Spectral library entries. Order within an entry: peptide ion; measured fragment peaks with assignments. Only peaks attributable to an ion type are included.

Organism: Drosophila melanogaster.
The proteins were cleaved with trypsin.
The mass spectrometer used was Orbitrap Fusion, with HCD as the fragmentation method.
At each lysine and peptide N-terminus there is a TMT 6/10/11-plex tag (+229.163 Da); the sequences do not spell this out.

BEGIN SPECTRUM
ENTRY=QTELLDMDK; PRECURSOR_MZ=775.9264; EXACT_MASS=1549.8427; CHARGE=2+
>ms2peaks
230.170 : 1.00 [tag ion];
231.097 : 0.03 [int. TE];
330.233 : 0.19 [a1];
344.181 : 0.03 [int. TEL];
358.228 : 0.31 [b1];
376.275 : 0.71 [y1];
431.281 : 0.05 [a2];
459.276 : 0.15 [b2];
491.302 : 0.09 [y2];
560.323 : 0.13 [a3];
570.308 : 0.03 [b3-H2O];
588.318 : 0.42 [b3];
622.342 : 0.36 [y3];
673.407 : 0.07 [a4];
701.402 : 0.30 [b4];
737.369 : 0.22 [y4];
766.921 : 0.02 [prec-H2O 2+];
767.419 : 0.06 [prec-NH3 2+];
786.492 : 0.02 [a5];
814.486 : 0.16 [b5];
850.453 : 0.16 [y5];
929.513 : 0.39 [b6];
963.537 : 0.13 [y6];
1060.554 : 0.05 [b7];
1092.579 : 0.05 [y7];
1175.578 : 0.18 [b8];
1193.634 : 0.12 [y8]
END SPECTRUM
Est. probability: 99%

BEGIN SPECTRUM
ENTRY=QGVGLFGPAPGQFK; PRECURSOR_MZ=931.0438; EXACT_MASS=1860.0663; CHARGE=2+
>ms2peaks
120.081 : 0.06 [immonium F];
226.118 : 0.05 [int. GPA];
230.170 : 1.00 [tag ion];
283.139 : 0.07 [int. PGQ];
330.233 : 0.19 [a1];
358.228 : 0.29 [b1];
373.187 : 0.03 [int. FGPA];
376.275 : 0.42 [y1];
415.250 : 0.35 [b2];
430.208 : 0.04 [int. PGQF];
486.323 : 0.22 [a3];
514.318 : 0.26 [b3];
523.344 : 0.24 [y2];
571.339 : 0.48 [b4];
634.375 : 0.04 [y3-NH3];
651.401 : 0.06 [y3];
656.428 : 0.25 [a5];
684.423 : 0.37 [b5];
708.423 : 0.05 [y4];
803.497 : 0.08 [a6];
805.476 : 0.87 [y5];
831.492 : 0.23 [b6];
876.514 : 0.05 [y6];
888.514 : 0.25 [b7];
973.565 : 0.13 [y7];
1028.608 : 0.12 [a9];
1030.587 : 0.20 [y8];
1031.589 : 0.20 [y8 isotope];
1056.603 : 0.12 [b9];
1177.655 : 0.09 [y9];
1178.659 : 0.09 [y9 isotope];
1338.736 : 0.03 [b12];
1347.758 : 0.05 [y11];
1348.764 : 0.07 [y11 isotope]
END SPECTRUM
Est. probability: 99%